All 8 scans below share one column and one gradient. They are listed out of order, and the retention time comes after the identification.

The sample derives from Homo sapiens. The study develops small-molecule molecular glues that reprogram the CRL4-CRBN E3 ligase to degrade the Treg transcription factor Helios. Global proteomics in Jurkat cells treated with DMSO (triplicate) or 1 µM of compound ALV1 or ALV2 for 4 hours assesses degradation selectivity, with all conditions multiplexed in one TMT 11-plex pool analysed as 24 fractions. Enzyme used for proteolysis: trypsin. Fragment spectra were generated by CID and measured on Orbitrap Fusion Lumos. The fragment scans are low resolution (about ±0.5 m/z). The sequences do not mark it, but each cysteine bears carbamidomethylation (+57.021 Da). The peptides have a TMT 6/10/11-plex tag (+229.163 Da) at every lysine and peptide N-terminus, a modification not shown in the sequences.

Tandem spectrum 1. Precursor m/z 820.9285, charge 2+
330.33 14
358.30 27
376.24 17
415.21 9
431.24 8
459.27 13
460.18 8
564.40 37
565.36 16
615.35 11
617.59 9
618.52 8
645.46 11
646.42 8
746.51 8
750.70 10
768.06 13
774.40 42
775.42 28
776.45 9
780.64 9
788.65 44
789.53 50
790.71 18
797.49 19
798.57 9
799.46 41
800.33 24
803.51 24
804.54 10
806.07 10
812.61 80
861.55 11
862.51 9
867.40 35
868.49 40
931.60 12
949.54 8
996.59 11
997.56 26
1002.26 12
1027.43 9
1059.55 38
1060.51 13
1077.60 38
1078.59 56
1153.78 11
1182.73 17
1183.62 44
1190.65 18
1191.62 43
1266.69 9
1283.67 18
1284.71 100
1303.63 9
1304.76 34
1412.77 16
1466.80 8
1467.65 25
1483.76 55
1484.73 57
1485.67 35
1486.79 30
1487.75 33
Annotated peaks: y4 564.40 | y7 +SSE 867.40 | y8 +E 996.59 | y9 +W 1182.73 | y10 +T 1283.67 | b1 +Q 358.30 | b2 +T 459.27 | b3 +W 645.46 | b4 +E 774.40 | b5 +S 861.55 | b7 +SE 1077.60 | b8 +I 1190.65 | b9 +L 1303.63 | b10 +Y 1466.80 | b7-H2O 1059.55 | a1 330.33 | a2 431.24 | a4 746.51 | y4 iso1 565.36
Leading candidate: QTWESSEILYR
How sure: near certain, 99%
tR = 85.7 min

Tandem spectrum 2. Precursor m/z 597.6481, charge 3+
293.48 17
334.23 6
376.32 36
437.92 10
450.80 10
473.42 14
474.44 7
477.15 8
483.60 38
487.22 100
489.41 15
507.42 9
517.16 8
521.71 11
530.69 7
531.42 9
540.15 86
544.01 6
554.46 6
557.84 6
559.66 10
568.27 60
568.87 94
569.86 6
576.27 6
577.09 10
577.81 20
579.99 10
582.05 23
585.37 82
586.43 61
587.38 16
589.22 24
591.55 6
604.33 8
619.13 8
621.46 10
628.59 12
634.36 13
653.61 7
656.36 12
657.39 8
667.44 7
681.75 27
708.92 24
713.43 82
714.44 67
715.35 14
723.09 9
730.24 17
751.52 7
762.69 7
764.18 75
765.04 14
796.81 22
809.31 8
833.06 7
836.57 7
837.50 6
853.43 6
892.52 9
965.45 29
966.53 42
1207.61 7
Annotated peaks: y5 585.37 | y5++ 293.48 | y6 +A 656.36 | y7 +G 713.43 | b4 836.57 | b5 +E 965.45 | b6++ +L 540.15 | b7++ +G 568.27 | b12++ 809.31
Leading candidate: QYWEELGAPEALR
How sure: near certain, 99%
tR = 139.6 min

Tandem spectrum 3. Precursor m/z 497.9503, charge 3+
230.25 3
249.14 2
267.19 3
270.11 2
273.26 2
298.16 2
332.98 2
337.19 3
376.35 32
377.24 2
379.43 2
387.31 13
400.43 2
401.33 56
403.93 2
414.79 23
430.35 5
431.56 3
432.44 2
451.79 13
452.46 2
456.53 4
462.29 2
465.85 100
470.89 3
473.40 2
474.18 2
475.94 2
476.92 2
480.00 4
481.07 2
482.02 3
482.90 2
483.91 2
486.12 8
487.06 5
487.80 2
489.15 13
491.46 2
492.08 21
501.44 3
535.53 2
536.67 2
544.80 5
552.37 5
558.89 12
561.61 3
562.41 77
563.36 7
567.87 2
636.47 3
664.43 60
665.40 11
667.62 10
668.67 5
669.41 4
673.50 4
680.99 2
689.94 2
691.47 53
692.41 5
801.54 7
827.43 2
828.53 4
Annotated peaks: y1 +K 376.35 | y2 +W 562.41 | y3 +E 691.47 | y4 +H 828.53 | y4++ 414.79 | b2 +SL 430.35 | b3 +A 501.44 | b4 +Y 664.43 | b5 +H 801.54 | b5++ 401.33 | b6++ +E 465.85 | b7++ +W 558.89 | y3-H2O 673.50 | p-H2O+++ 492.08 | y1 iso1 377.24 | y2 iso1 563.36 | b4 iso1 665.40 | y3 iso1 692.41
Leading candidate: SLAYHEWK
How sure: near certain, 99%
tR = 52.3 min

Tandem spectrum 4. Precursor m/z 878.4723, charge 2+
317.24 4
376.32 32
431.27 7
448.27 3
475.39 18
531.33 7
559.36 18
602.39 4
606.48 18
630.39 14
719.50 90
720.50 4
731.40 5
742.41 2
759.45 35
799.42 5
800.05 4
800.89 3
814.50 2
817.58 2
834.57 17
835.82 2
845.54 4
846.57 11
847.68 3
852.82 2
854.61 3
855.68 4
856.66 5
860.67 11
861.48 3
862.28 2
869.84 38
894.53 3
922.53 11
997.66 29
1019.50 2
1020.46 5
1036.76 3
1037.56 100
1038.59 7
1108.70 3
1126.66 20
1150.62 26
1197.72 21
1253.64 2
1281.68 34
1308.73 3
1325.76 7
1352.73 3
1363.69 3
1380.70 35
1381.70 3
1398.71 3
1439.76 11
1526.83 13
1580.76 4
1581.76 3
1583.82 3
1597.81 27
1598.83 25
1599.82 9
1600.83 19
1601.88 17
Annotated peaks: y1 +K 376.32 | y2 +V 475.39 | y3 +M 606.48 | y4 +L 719.50 | y5 +D 834.57 | y6 +Y 997.66 | y7 +E 1126.66 | y8 +A 1197.72 | y9 +Q 1325.76 | y10 +N 1439.76 | b1 +S 317.24 | b2 +N 431.27 | b3 +Q 559.36 | b4 +A 630.39 | b5 +E 759.45 | b6 +Y 922.53 | b7 +D 1037.56 | b8 +L 1150.62 | b9 +M 1281.68 | b10 +V 1380.70 | y5-NH3 817.58 | y7-H2O 1108.70 | y9-NH3 1308.73 | b5-NH3 742.41 | b7-H2O 1019.50 | b7-NH3 1020.46 | b10-NH3 1363.69 | a3 531.33 | a4 602.39 | a5 731.40 | a6 894.53 | a9 1253.64 | a10 1352.73 | p-H2O++ 869.84 | b7 iso1 1038.59 | b10 iso1 1381.70
Leading candidate: SNQAEYDLMVK
How sure: near certain, 99%
tR = 86.1 min

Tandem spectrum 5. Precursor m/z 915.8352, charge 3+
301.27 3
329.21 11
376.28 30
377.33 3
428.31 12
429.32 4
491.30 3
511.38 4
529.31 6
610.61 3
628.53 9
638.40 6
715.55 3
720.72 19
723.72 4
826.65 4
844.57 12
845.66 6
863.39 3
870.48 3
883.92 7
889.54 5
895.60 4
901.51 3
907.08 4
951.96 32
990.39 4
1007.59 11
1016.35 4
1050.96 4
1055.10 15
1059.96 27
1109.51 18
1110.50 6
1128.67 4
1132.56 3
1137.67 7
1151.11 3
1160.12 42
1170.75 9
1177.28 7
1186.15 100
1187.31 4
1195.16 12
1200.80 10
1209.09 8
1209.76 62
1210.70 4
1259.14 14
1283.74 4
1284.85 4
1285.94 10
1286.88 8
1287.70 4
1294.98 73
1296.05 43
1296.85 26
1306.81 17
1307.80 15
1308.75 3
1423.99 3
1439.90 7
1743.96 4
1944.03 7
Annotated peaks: y1 +K 376.28 | y2 +D 491.30 | y3 +F 638.40 | y5 +QE 895.60 | y8 +VSQ 1209.76 | y9 +P 1306.81 | y13++ 951.96 | y14++ +E 1016.35 | y15++ +S 1059.96 | y16++ +V 1109.51 | y18++ +VT 1209.09 | b1 +V 329.21 | b2 +V 428.31 | b3 +T 529.31 | b4 +V 628.53 | b5 +S 715.55 | b6 +E 844.57 | b7 +Y 1007.59 | b8 +Y 1170.75 | b9 +L 1283.74 | b10 +R 1439.90 | b10++ 720.72 | b15++ 990.39 | b3-H2O 511.38 | b4-H2O 610.61 | b6-H2O 826.65 | a1 301.27 | y1 iso1 377.33 | b2 iso1 429.32 | b6 iso1 845.66 | y8 iso1 1210.70 | b9 iso1 1284.85 | y9 iso1 1307.80
Leading candidate: VVTVSEYYLRPVSQQEFDK
How sure: near certain, 99%
tR = 155.5 min

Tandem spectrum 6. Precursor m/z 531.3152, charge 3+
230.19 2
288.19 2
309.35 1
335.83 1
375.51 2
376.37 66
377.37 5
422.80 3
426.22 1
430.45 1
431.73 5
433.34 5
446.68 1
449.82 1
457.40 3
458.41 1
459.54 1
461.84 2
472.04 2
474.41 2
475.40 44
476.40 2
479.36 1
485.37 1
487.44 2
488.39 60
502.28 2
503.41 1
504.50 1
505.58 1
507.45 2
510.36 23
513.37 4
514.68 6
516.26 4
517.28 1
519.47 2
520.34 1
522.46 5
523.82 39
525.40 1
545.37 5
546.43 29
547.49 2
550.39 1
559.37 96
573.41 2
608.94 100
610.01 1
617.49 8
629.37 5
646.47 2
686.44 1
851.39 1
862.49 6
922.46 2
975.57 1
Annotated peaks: y1 +K 376.37 | y2 +V 475.40 | y3 +A 546.43 | y4 +A 617.49 | b3 +DTV 545.37 | b6 +TSE 862.49 | b6++ 431.73 | b7++ +L 488.39 | b8++ +A 523.82 | b9++ +A 559.37 | b10++ +V 608.94 | y2-H2O 457.40 | b6-H2O++ 422.80 | y1 iso1 377.37 | y2 iso1 476.40 | y3 iso1 547.49
Leading candidate: DTVTSELAAVK
How sure: near certain, 99%
tR = 93.1 min

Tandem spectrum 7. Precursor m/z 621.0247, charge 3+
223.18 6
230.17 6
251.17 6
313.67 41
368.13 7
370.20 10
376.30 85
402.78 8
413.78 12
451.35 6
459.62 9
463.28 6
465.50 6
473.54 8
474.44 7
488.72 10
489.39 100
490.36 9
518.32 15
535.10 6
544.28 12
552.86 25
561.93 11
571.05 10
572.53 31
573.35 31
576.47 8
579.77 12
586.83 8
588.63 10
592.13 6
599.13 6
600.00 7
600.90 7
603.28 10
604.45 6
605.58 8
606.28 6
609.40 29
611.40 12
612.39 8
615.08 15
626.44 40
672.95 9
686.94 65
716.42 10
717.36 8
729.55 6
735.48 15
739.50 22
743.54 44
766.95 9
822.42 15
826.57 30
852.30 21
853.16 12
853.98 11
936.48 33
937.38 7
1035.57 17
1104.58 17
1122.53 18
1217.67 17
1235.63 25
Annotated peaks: y1 +K 376.30 | y2 +L 489.39 | y3 +H 626.44 | y3++ 313.67 | y4 +I 739.50 | y5 +S 826.57 | y5++ 413.78 | y6++ +V 463.28 | y11++ 766.95 | b3 +VEN 572.53 | b4 +Y 735.48 | b5 +S 822.42 | b6 +N 936.48 | b7 +V 1035.57 | b7++ 518.32 | b8 +S 1122.53 | b8++ 561.93 | b9 +I 1235.63 | b10++ +H 686.94 | b11++ +L 743.54 | b8-H2O 1104.58 | b8-H2O++ 552.86 | b9-H2O 1217.67 | a3 544.28 | y3-NH3 or b9-H2O++ 609.40 | p-H2O+++ 615.08 | y2 iso1 490.36 | b6 iso1 937.38
Leading candidate: VENYSNVSIHLK
How sure: near certain, 99%
tR = 80.4 min

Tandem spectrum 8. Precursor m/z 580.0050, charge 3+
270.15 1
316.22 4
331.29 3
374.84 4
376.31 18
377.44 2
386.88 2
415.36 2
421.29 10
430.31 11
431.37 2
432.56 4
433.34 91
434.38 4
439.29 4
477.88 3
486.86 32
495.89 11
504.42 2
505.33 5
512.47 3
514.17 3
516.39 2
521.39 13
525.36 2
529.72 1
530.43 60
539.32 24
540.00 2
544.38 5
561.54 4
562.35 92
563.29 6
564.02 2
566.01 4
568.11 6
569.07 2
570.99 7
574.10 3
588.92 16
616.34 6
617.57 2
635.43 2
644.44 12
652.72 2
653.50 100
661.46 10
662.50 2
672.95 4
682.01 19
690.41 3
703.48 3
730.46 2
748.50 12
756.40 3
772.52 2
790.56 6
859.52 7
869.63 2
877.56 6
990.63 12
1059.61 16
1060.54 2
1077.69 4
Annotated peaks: y1 +K 376.31 | y2 +G 433.34 | y3 +E 562.35 | y4 +V 661.46 | y4++ 331.29 | y5 +S 748.50 | y5++ 374.84 | b4 616.34 | b5 +S 703.48 | b6 +S 790.56 | b7 +S 877.56 | b7++ 439.29 | b8 +L 990.63 | b8++ 495.89 | b9 +S 1077.69 | b9++ 539.32 | b10++ +V 588.92 | b11++ +E 653.50 | b12++ +G 682.01 | y2-H2O 415.36 | y3-H2O 544.38 | b7-H2O 859.52 | b7-H2O++ 430.31 | b8-H2O++ 486.86 | b9-H2O 1059.61 | b9-H2O++ 530.43 | b12-H2O++ 672.95 | y4-NH3 or b11-H2O++ 644.44 | y1 iso1 377.44 | y2 iso1 434.38 | y3 iso1 563.29 | y4 iso1 662.50 | b9-H2O iso1 1060.54
Leading candidate: VSSLSSSLSVEGK
How sure: near certain, 99%
tR = 93.9 min